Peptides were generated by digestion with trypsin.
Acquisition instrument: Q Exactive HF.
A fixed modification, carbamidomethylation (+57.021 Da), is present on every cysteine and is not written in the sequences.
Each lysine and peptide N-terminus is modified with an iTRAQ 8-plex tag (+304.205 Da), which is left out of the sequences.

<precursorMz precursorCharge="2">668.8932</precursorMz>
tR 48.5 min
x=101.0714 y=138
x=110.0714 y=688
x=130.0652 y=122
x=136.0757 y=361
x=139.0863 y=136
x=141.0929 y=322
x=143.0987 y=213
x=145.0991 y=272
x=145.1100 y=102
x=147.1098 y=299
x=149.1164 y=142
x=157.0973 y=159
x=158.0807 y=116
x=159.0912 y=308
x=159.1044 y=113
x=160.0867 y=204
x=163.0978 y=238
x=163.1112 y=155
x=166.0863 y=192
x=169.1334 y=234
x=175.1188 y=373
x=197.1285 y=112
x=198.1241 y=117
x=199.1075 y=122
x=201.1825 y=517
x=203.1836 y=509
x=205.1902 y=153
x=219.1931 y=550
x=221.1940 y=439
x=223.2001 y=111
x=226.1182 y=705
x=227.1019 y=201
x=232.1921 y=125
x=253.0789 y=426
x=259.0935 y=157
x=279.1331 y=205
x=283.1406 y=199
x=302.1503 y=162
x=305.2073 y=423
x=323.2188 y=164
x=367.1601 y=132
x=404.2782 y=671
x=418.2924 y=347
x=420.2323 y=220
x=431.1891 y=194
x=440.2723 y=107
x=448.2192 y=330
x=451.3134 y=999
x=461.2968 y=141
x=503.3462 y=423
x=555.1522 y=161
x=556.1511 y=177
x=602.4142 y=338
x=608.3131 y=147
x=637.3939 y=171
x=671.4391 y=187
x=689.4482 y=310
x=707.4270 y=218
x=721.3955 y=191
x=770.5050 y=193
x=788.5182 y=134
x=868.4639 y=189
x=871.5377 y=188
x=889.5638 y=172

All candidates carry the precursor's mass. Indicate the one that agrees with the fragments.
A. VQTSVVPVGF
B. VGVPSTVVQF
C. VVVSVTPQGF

C
A count of matched b and y ions gives 2 for A, 3 for B and 8 for C.

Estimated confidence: 99%
Explained peaks: 166.0863 -> y1, 448.2192 -> y4, 404.2782 -> b1, 503.3462 -> b2, 602.4142 -> b3, 689.4482 -> b4, 788.5182 -> b5, 889.5638 -> b6, 431.1891 -> y4-NH3, 671.4391 -> b4-H2O, 770.5050 -> b5-H2O, 101.0714 -> Imm-Q